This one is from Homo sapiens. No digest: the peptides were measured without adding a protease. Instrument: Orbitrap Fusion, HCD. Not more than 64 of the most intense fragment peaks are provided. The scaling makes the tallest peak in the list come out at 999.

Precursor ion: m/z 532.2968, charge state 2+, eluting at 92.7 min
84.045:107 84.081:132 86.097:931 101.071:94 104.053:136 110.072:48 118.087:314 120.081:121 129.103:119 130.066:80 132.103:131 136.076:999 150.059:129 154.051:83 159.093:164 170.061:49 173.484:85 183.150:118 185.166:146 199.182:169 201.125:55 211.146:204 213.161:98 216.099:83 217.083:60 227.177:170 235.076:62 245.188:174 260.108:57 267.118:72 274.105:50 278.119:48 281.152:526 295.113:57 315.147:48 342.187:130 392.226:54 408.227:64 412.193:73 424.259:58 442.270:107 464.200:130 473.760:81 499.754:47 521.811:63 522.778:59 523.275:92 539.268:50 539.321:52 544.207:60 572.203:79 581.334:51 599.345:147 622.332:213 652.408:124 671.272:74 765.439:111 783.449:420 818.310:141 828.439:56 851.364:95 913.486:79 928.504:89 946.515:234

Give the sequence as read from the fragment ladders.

For precursor m/z 532.2968 and charge 2+: neutral mass 1062.579 Da.

y ladder as read from the C-terminus, with water plus a proton (19.018) as the base:
y1 118.087: +99.069 = V
y2 281.152: +163.065 = Y
y3 412.193: +131.041 = M
y5 622.332: +210.139 = a gap consistent with L/I + P
Gap between the last y ion and the whole peptide (MH+): 441.25 = residues not identified by this step

b ladder (N-terminus first), start = proton (1.007):
b2 227.177: +226.170 = tentatively L/I + L/I
b4 442.270: +215.093 = a gap consistent with N + T, or Q + S
b5 539.321: +97.051 = P
b6 652.408: +113.087 = L/I
b7 783.449: +131.041 = M
b8 946.515: +163.066 = Y
Remaining mass between the last b ion and MH+ - H2O: 99.06 = V

Together the steps give {226.170}{215.093}PLMYV, with each open stretch written as its mass. Mass does not tell L from I, so L stands for either.

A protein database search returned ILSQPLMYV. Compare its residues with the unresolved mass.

- IL: calculated 226.168, observed 226.170
- SQ: calculated 215.091, observed 215.093
Its calculated mass is 1062.578 Da, and the precursor gives 1062.579.

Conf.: secure
Explained peaks:
ion	m/z
immonium Y	136.076
immonium L/I	86.097
y2	281.152
b7	783.449
y1	118.087
b8	946.515
y5	622.332
internal PL	211.146
b2	227.177
a2	199.182
immonium M	104.053
internal PLM	342.187
b6	652.408
internal PL-CO	183.150
b7-H2O	765.439
b4	442.270
immonium Q-NH3	84.045
immonium Q	101.071
b8-H2O	928.504
internal SQ	216.099
y3	412.193
internal MY-CO	267.118
b4-H2O	424.259
internal MY	295.113
internal LS	201.125
b5	539.321